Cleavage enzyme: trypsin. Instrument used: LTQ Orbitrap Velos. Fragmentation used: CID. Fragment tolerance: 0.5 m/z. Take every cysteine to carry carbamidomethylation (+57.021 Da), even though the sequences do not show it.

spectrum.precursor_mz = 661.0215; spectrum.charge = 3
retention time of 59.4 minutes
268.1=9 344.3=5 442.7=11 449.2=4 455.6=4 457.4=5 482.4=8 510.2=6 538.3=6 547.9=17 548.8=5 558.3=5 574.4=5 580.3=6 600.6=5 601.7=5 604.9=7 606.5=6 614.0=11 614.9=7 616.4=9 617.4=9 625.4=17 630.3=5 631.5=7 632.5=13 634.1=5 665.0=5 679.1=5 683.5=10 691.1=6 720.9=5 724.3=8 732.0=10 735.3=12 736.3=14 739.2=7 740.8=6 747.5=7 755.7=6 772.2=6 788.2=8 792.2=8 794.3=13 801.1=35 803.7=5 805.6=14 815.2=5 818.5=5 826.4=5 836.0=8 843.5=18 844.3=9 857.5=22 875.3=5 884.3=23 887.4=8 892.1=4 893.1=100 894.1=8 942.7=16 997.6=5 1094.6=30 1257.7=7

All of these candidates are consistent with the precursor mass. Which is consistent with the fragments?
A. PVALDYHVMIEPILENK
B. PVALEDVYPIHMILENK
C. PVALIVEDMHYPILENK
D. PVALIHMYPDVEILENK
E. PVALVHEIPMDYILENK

Answer: B
b and y ions matched: 7 for A, 21 for B, 8 for C, 9 for D and 10 for E.

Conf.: near certain
What each peak is: 268.1 (b3); 442.7 (y7²⁺); 510.2 (b5); 547.9 (y9²⁺); 616.4 (y5); 625.4 (b6); 683.5 (b12²⁺); 724.3 (b7); 736.3 (y12²⁺); 747.5 (y6); 801.1 (y13²⁺); 857.5 (y14²⁺); 887.4 (b8); 893.1 (y15²⁺); 942.7 (y16²⁺); 997.6 (y8); 1094.6 (y9); 1257.7 (y10)